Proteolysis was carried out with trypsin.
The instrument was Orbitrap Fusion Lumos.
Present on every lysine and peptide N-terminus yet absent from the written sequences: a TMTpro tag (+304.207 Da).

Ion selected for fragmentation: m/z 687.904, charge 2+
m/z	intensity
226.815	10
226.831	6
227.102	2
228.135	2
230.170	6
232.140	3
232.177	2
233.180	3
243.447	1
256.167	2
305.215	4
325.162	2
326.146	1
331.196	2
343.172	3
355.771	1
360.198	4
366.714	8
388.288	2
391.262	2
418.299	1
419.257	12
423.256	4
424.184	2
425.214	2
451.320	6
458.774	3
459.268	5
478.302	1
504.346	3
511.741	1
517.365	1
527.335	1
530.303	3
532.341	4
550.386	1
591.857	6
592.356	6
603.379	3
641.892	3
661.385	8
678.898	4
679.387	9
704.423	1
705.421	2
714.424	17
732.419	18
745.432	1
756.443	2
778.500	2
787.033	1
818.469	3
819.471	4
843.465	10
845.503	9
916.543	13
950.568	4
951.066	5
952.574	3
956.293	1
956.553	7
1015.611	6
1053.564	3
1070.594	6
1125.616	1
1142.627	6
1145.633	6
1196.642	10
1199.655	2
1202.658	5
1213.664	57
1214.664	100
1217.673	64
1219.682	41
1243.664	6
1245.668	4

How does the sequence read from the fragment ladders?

The precursor at m/z 687.904, charge 2+, has a neutral mass of 1373.793 Da.

y series, read from the C-terminus, beginning at water plus a proton (19.018):
y2 232.140: +213.122 = possibly G + R, or N + V
y3 360.198: +128.058 = Q
y4 459.268: +99.070 = V
y5 530.303: +71.035 = A
y7 714.424: +184.121 = possibly A + L/I
y8 843.465: +129.041 = E
y9 956.553: +113.088 = L/I
The gap from the last y ion to the whole peptide (MH+) is 418.25, which corresponds to N with the terminal +304.21

b ladder, starting at 1.007 for a proton, read from the N-terminus:
b1 419.257: +418.250 = N with the terminal +304.21
b2 532.341: +113.084 = L/I
b3 661.385: +129.044 = E
b4 732.419: +71.034 = A
b5 845.503: +113.084 = L/I
b6 916.543: +71.040 = A
b7 1015.611: +99.068 = V
Taking water and the last b ion from MH+ leaves 341.18 = unidentified residues

Reading, N- to C-terminus: NLEALAVQ<gap 213.122> (unresolved stretches are given as masses). Any L could be I.

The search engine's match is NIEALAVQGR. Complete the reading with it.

213.122 = GR (calculated 213.123)
Calculated mass 1373.795 Da; observed 1373.793 Da.

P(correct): 99%
Fragment assignments: 232.140 y2 | 256.167 int(ALA) | 305.215 cleaved tag | 343.172 y3-NH3 | 360.198 y3 | 391.262 a1 | 419.257 b1 | 459.268 y4 | 504.346 a2 | 530.303 y5 | 532.341 b2 | 661.385 b3 | 678.898 prec-H2O^2 | 679.387 prec-NH3^2 | 704.423 a4 | 714.424 y7 | 732.419 b4 | 843.465 y8 | 845.503 b5 | 916.543 b6 | 956.553 y9 | 1015.611 b7